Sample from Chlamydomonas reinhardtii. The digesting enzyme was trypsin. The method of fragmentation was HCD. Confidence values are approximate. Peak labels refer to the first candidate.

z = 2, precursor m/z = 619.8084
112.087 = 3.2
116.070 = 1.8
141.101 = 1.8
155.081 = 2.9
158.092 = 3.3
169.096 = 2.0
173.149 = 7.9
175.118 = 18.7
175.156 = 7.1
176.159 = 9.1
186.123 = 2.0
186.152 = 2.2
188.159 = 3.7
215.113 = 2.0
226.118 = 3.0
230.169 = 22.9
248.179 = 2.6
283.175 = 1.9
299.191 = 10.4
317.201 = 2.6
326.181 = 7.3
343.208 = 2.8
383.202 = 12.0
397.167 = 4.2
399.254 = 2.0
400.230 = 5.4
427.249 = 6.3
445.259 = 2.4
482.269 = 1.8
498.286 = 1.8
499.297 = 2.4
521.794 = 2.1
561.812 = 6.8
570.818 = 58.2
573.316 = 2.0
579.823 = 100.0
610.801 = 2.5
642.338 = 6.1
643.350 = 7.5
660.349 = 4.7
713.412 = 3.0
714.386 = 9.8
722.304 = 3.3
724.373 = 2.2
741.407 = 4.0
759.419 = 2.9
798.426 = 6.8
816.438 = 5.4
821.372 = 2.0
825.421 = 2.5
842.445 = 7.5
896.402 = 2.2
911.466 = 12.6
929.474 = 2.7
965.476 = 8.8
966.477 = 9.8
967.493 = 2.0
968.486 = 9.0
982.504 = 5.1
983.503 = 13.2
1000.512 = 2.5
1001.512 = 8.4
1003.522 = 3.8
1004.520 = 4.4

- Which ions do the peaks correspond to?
  112.09 [imm(R-NH3)] | 158.09 [y1-NH3+] | 175.12 [y1+] | 226.12 [int(GPA)] | 230.17 [cleaved tag] | 326.18 [y3-NH3+] | 343.21 [y3+] | 383.20 [y4-NH3+] | 397.17 [b1+] | 400.23 [y4+] | 427.25 [b2-H3PO4+] | 482.27 [y5-NH3+] | 498.29 [b3-H3PO4+] | 499.30 [y5+] | 570.82 [precursor-H3PO4++] | 610.80 [precursor-H2O++] | 642.34 [b5-H3PO4+] | 643.35 [y7+] | 714.39 [y8+] | 722.30 [b5-H2O+] | 741.41 [b6-H3PO4+] | 798.43 [b7-H3PO4+] | 821.37 [b6-H2O+] | 825.42 [y9-NH3+] | 842.45 [y9+] | 896.40 [b7+]

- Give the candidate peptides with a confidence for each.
  1) (+229.16)-S(+79.97)QAGSVGPAR (prob. 0.99)

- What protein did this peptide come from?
  Uncharacterized protein (CHLRE_15g637050v5, A8JEB9), residues 65 to 74.

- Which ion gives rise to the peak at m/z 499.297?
  The ion at m/z 499.297 is y5+, corresponding to the last 5 residues (VGPAR), charge 1+.

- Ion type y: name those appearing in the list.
  y1, y3, y4, y5, y7, y8 and y9.

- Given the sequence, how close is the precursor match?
  The theoretical m/z is 619.8082, which gives an error of +0.3 ppm.